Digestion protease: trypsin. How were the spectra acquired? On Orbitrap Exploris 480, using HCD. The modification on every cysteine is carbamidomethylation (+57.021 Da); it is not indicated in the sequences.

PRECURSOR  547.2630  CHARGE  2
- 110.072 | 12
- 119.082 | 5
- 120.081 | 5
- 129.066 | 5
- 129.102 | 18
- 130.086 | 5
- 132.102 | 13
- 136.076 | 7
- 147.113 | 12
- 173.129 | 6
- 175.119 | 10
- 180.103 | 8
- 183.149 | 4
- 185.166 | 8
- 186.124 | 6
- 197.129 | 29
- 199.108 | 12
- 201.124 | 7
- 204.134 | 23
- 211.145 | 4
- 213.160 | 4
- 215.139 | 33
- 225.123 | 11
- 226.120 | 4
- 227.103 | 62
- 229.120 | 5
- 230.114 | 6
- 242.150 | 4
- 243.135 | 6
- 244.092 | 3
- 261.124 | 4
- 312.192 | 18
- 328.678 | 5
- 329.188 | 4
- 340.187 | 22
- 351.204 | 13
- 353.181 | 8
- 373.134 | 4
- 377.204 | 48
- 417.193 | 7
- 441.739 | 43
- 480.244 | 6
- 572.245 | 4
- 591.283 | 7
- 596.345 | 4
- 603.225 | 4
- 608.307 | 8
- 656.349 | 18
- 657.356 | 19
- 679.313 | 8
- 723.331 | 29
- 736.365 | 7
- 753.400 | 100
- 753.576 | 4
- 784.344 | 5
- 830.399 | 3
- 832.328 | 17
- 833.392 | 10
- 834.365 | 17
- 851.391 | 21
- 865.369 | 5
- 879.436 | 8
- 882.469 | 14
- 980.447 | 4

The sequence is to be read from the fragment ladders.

The precursor appears at m/z 547.2630 with charge 2+; its neutral mass is 1092.511 Da.

y fragments, read from the C-terminus, starting with one water and one proton (19.018):
y1 147.113: +128.095 = K
y2 204.134: +57.021 = G
y3 351.204: +147.070 = F
y4 480.244: +129.040 = E
y5 608.307: +128.063 = Q
y6 723.331: +115.024 = D
y7 851.391: +128.060 = Q
End of the y ladder to MH+: 242.13 = a gap, perhaps E + L/I, or K + N

That gives [242.13]QDQEFGK; these steps do not settle the rest.

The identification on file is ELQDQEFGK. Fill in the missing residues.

242.13 Da is EL, whose residues add up to 242.127.
The whole peptide comes to 1092.509 Da, against 1092.511 measured.

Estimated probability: 99%
Matched peaks: 147.113 (y1), 204.134 (y2), 351.204 (y3), 480.244 (y4), 608.307 (y5), 723.331 (y6), 851.391 (y7), 243.135 (b2), 129.102 (y1-H2O), 130.086 (y1-NH3), 186.124 (y2-H2O), 591.283 (y5-NH3), 834.365 (y7-NH3), 417.193 (y7-H2O^2), 225.123 (b2-H2O), 353.181 (b3-H2O), 215.139 (a2), 373.134 (internal DQE), 120.081 (F immonium)